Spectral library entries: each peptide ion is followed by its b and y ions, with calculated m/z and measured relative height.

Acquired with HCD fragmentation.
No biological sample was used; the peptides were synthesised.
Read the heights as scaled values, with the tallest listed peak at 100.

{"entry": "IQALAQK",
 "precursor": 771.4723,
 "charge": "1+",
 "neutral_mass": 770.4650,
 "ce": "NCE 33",
 "masses": [147.113, 242.150, 275.171, 313.187, 346.208, 426.271, 459.293, 497.308, 530.330, 625.367, 658.388],
 "heights": [6, 42, 17, 100, 41, 16, 20, 12, 29, 3, 6],
 "ion": ["y1", "b2", "y2", "b3", "y3", "b4", "y4", "b5", "y5", "b6", "y6"]}

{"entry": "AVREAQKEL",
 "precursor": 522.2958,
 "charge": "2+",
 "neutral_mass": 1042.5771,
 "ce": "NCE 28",
 "masses": [171.113, 261.145, 327.214, 389.239, 392.227, 456.749, 527.294, 655.352, 783.447],
 "heights": [4, 5, 4, 9, 8, 100, 12, 44, 43],
 "ion": ["b2", "y2", "b3", "y3", "b7++", "b8++", "b5", "b6", "b7"]}

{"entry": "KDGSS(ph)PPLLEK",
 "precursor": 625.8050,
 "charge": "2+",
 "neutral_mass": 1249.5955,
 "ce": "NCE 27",
 "masses": [147.113, 244.129, 276.155, 301.151, 388.183, 389.239, 555.181, 696.429, 862.371, 950.459, 975.455, 1007.481, 1104.497, 1122.508],
 "heights": [27, 13, 22, 3, 2, 16, 14, 100, 13, 3, 18, 21, 18, 28],
 "ion": ["y1", "b2", "y2", "b3", "b4", "y3", "b5", "y6", "b8", "y8", "b9", "y9", "b10", "y10"]}

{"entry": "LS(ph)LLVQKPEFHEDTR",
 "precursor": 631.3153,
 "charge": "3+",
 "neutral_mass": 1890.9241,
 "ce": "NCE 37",
 "masses": [175.119, 276.167, 281.090, 329.151, 391.194, 394.174, 402.685, 467.207, 515.733, 520.236, 579.781, 643.810, 657.295, 693.344, 749.886, 804.363, 933.406, 1030.459, 1158.554, 1286.612, 1385.681],
 "heights": [7, 72, 2, 5, 6, 2, 4, 1, 17, 9, 17, 5, 13, 11, 5, 13, 6, 100, 15, 8, 3],
 "ion": ["y1", "y2", "b2", "y5++", "y3", "b3", "y6++", "y7++", "y8++", "y4", "y9++", "y10++", "y5", "y11++", "y12++", "y6", "y7", "y8", "y9", "y10", "y11"]}

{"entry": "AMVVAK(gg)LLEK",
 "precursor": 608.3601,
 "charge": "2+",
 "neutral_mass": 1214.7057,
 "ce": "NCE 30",
 "masses": [147.113, 203.085, 302.153, 401.222, 408.253, 414.244, 457.787, 470.786, 502.324, 507.321, 572.842, 714.397, 744.461, 815.499, 827.481, 914.567, 940.565, 1013.635, 1069.607],
 "heights": [5, 29, 20, 3, 2, 13, 3, 8, 9, 6, 1, 1, 10, 34, 100, 36, 37, 20, 1],
 "ion": ["y1", "b2", "b3", "b4", "y6++", "b7++", "y7++", "b8++", "y4", "y8++", "y9++", "b6", "y5", "y6", "b7", "y7", "b8", "y8", "b9"]}

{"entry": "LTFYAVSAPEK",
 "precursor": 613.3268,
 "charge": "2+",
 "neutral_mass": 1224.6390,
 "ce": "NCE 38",
 "masses": [147.113, 215.139, 276.155, 373.208, 444.245, 531.277, 630.346, 701.383, 864.446, 1011.515, 1112.562],
 "heights": [10, 13, 7, 100, 17, 21, 13, 23, 11, 5, 1],
 "ion": ["y1", "b2", "y2", "y3", "y4", "y5", "y6", "y7", "y8", "y9", "y10"]}